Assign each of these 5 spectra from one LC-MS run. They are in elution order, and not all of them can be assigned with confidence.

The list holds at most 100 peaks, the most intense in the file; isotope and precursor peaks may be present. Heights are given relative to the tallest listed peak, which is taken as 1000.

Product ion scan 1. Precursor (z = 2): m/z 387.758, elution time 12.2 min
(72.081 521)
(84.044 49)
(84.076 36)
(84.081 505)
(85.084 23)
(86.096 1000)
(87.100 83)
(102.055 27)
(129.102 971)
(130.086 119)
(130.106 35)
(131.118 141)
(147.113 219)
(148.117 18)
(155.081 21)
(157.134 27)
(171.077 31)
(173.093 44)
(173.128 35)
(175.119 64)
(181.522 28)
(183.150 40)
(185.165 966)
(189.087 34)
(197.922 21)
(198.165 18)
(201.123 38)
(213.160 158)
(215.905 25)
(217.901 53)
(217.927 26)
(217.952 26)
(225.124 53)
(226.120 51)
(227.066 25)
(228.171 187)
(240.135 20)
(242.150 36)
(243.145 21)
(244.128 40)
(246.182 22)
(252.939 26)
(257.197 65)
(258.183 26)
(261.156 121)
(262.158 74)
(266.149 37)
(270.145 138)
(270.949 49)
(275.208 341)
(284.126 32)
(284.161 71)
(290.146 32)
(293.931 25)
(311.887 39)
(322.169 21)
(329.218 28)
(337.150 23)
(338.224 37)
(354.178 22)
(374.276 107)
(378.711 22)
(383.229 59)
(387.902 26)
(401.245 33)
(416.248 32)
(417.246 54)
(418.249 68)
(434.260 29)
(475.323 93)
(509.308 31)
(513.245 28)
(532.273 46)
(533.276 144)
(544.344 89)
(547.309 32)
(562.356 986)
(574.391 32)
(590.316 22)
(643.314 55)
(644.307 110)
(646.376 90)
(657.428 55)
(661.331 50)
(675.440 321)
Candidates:
1. VLSTVKK | 0.95
Explained intensity: 74%
Order not fixed by the main ion series: none
Peaks accounted for: 147.113: y1 | 275.208: y2 | 374.276: y3 | 475.323: y4 | 562.356: y5 | 675.440: y6 | 338.224: y6^2 | 213.160: b2 | 129.102: y1-18 | 130.086: y1-17 | 257.197: y2-18 | 258.183: y2-17 | 544.344: y5-18 | 657.428: y6-18 | 329.218: y6-18^2 | 383.229: b4-18 | 185.165: a2 | 171.077: int. ST-18 | 173.128: int. LS-28 | 189.087: int. ST | 201.123: int. LS | 228.171: int. VK | 416.248: int. STVK | 72.081: imm V | 84.081: imm K-17 | 86.096: imm L/I | 85.084: imm K-17 13C | 87.100: imm L/I 13C | 130.106: y1-18 13C | 148.117: y1 13C

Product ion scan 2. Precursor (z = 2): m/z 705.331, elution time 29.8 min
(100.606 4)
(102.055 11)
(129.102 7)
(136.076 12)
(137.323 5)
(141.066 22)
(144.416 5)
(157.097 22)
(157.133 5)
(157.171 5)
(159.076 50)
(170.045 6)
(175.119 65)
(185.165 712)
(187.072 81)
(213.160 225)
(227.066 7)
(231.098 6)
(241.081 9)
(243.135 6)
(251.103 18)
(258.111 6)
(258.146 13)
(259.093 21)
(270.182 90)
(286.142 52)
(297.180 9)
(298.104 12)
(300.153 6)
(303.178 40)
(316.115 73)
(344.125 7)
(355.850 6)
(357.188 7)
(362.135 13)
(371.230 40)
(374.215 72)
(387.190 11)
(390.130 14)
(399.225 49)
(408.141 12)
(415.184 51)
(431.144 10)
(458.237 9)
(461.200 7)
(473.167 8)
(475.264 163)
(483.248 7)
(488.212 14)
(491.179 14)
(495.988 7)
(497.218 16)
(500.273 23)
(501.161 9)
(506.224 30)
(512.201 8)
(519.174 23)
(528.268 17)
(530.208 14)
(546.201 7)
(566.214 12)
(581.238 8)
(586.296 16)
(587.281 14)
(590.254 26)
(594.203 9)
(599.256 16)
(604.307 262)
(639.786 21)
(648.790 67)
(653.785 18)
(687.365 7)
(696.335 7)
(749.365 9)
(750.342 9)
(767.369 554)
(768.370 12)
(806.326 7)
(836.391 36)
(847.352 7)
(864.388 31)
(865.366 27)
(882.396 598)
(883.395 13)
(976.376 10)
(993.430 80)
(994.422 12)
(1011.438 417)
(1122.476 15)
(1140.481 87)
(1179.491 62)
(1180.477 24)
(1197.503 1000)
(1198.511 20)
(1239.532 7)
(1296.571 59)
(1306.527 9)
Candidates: no confident match

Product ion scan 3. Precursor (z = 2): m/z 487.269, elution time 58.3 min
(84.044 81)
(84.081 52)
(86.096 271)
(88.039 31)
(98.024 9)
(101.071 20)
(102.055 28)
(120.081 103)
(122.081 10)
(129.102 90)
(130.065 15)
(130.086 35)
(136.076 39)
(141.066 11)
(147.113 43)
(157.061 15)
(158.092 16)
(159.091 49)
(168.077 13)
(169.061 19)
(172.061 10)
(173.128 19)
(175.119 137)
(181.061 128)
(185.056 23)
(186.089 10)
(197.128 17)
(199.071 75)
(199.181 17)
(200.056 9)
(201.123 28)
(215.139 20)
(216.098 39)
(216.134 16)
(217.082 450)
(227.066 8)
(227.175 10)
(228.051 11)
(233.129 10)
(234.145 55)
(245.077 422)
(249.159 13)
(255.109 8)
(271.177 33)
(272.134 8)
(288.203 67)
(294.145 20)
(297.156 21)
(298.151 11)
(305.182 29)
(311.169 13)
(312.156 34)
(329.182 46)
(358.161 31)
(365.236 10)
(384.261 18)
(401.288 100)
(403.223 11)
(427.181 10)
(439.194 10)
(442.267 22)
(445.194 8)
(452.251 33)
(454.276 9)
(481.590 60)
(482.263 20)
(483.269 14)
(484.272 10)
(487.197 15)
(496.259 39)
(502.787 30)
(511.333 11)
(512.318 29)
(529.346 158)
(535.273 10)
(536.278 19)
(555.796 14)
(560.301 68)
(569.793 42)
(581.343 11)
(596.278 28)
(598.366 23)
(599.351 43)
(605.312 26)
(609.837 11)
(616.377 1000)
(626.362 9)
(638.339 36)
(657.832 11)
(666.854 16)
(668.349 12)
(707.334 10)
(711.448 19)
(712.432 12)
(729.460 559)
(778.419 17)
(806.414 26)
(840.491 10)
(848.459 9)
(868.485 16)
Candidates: unidentified

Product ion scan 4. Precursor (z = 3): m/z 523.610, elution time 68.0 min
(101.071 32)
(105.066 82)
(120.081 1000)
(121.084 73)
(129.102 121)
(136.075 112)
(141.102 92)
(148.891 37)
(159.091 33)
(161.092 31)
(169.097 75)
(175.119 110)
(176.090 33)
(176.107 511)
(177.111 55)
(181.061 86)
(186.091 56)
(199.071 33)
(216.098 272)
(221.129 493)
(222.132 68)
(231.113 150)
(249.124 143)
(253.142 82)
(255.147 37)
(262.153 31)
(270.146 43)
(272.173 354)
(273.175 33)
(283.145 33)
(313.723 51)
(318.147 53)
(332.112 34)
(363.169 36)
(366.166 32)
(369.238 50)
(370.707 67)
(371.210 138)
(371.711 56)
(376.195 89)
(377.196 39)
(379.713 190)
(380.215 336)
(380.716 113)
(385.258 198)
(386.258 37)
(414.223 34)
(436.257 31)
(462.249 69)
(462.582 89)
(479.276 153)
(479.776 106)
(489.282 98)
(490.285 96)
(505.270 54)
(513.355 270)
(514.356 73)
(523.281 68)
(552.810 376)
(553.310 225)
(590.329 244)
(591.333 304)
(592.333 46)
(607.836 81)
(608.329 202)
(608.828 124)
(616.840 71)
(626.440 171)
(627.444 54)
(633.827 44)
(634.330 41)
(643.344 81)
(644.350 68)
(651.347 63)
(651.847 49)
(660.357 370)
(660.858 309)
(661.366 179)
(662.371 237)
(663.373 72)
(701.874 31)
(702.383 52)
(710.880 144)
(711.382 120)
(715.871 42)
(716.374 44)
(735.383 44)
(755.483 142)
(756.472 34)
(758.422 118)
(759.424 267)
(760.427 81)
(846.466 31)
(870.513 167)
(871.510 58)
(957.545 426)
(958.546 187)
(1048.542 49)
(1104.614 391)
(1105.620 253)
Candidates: no confident match

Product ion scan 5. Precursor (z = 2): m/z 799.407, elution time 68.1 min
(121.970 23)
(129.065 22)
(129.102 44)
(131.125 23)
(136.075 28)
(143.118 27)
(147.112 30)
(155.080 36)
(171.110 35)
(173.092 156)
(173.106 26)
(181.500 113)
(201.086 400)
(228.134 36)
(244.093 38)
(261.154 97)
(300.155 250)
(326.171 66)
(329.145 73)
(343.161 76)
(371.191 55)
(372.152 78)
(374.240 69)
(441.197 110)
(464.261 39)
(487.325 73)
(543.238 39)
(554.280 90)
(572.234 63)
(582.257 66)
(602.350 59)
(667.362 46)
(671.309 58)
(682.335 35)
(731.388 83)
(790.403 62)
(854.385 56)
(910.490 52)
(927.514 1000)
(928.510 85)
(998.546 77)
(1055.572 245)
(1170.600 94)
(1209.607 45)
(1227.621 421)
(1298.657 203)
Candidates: no reliable match

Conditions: The sample derives from Lathyrus oleraceus. Conditions of this sample: material: chloroplast membrane fraction; extract: sucrose gradient membrane fraction, in-gel tryptic digest. Cleavage enzyme: trypsin. The experiment used Orbitrap Eclipse as its mass spectrometer.